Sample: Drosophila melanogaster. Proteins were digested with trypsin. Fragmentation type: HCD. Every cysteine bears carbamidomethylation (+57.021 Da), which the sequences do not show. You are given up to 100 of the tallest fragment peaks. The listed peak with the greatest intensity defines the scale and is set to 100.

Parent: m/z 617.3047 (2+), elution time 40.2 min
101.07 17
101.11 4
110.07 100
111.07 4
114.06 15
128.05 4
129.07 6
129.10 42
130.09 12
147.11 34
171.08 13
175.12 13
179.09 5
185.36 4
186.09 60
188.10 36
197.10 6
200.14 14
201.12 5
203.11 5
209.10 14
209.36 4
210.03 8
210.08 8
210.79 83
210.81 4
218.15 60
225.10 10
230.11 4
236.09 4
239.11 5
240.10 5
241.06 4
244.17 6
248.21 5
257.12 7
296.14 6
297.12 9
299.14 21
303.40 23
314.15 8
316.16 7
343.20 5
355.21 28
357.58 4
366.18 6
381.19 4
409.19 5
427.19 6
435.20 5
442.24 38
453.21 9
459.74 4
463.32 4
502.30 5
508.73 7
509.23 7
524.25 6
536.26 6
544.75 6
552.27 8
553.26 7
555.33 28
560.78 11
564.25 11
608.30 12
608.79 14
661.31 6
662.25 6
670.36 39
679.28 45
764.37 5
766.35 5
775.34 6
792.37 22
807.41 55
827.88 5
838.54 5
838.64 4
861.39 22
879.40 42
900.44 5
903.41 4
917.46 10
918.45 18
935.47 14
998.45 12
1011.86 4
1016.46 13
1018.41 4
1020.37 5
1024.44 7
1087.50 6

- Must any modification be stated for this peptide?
  Yes, modified as follows: acetylation on the N-terminus.

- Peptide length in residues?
  11 residues.

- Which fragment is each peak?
  147.11 y1+
218.15 y2+
355.21 y3+
442.24 y4+
555.33 y5+
670.36 y6+
807.41 y7+
935.47 y8+
560.78 y10++
114.06 b1+
171.08 b2+
299.14 b3+
427.19 b4+
564.25 b5+
679.28 b6+
792.37 b7+
879.40 b8+
1016.46 b9+
508.73 b9++
1087.50 b10+
129.10 y1-H2O+
130.09 y1-NH3+
200.14 y2-H2O+
201.12 y2-NH3+
917.46 y8-H2O+
918.45 y8-NH3+
552.27 y10-NH3++
409.19 b4-H2O+
662.25 b6-NH3+
775.34 b7-NH3+
861.39 b8-H2O+
998.45 b9-H2O+
536.26 a5+
764.37 a7+
608.30 parent-H2O++
608.79 parent-NH3++
186.09 GQ internal
197.10 SH-CO internal
209.10 HA internal
225.10 SH internal
257.12 QQ internal
296.14 SHA internal
314.15 GQQ internal
366.18 HDI internal
453.21 HDIS internal
101.07 Q immonium
101.11 K immonium
110.07 H immonium
509.23 b9++ isotope

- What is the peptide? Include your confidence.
  (+42.01)-AGQQHDISHAK (0.99)